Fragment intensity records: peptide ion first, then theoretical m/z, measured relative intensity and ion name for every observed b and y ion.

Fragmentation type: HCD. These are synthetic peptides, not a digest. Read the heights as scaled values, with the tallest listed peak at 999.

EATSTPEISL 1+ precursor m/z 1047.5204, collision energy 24
302.135 10 b3
332.218 20 y3
490.214 80 b5
558.313 999 y5
659.361 70 y6
716.310 70 b7
746.393 30 y7
829.394 220 b8
847.441 30 y8
916.426 70 b9

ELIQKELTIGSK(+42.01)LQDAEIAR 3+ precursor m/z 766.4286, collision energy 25
175.119 80 y1
243.134 120 b2
246.156 180 y2
356.218 50 b3
359.240 130 y3
401.706 60 y7^2
458.248 100 y8^2
478.277 40 b8^2
484.277 40 b4
488.283 140 y4
543.301 90 y9^2
559.320 240 y5
563.329 40 b10^2
586.817 90 y10^2
612.372 40 b5
615.328 180 y11^2
671.870 130 y12^2
674.347 519 y6
691.898 130 b12^2
722.394 70 y13^2
741.414 50 b6
748.440 90 b13^2
802.405 999 y7
854.498 150 b7
869.983 10 b15^2
905.501 20 b16^2
907.505 70 y16^2
915.489 759 y8
955.546 200 b8
971.534 100 y17^2
1028.076 120 y18^2
1068.630 250 b9
1085.595 120 y9
1125.651 80 b10
1172.627 100 y10
1212.683 110 b11
1229.648 410 y11
1342.733 20 y12
1382.789 60 b12
1495.873 40 b13

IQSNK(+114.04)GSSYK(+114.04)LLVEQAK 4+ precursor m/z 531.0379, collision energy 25
147.113 50 y1
218.150 50 y2
242.150 250 b2
287.663 60 y5^2
329.182 60 b3
343.185 60 b5^2
344.205 80 y6^2
346.208 70 y3
371.696 20 b6^2
415.212 30 b7^2
431.578 20 y10^3
441.221 60 b10^3
458.728 30 b8^2
475.251 440 y4
478.916 70 b11^3
516.611 70 b12^3
521.816 80 y8^2
574.320 999 y5
603.348 80 y9^2
627.334 140 y15^3
646.864 80 y10^2
661.328 150 b10^2
670.020 100 y16^3
687.404 509 y6
690.380 80 y11^2
717.870 260 b11^2
718.891 180 y12^2
774.412 100 b12^2
800.488 230 y7
1079.512 30 b9

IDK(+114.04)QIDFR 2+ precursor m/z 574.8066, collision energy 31
175.119 140 y1
229.118 80 b2
322.187 999 y2
437.214 290 y3
460.751 190 y6^2
471.256 130 b3
550.298 270 y4
599.315 140 b4
678.357 549 y5
712.399 20 b5
827.426 60 b6
920.495 250 y6
1035.522 500 y7